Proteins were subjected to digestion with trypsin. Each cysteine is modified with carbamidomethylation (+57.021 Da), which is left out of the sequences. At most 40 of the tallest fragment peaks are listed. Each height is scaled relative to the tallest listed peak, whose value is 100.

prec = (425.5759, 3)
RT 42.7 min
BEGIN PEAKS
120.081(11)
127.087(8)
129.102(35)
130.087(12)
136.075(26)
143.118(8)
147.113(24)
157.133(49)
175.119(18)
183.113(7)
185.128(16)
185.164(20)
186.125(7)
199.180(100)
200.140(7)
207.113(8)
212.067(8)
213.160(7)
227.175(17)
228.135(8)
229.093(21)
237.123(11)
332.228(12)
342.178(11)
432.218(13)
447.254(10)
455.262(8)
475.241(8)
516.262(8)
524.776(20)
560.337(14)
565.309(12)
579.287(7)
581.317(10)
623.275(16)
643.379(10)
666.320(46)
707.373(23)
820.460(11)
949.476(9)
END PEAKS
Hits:
  LINNIM(+15.99)LDGKK [high]
Modifications: oxidation on M6
Chemical formula: C55H99N15O17S
Share of listed intensity explained: 55%
Stretches of unproven order: G9-K10
Matched peaks: y(1) = 147.113 | y(3) = 332.228 | y(4) = 447.254 | y(5) = 560.337 | y(6) = 707.373 | y(7) = 820.460 | y(9)++ = 524.776 | y(10)++ = 581.317 | b(2) = 227.175 | b(4) = 455.262 | y(1)-H2O = 129.102 | y(1)-NH3 = 130.087 | y(6)-CH4SO = 643.379 | y(9)-NH3++ = 516.262 | a(2) = 199.180 | internal-GK = 186.125 | internal-IN-CO = 200.140 | internal-IN = 228.135 | internal-NN = 229.093 | internal-INN = 342.178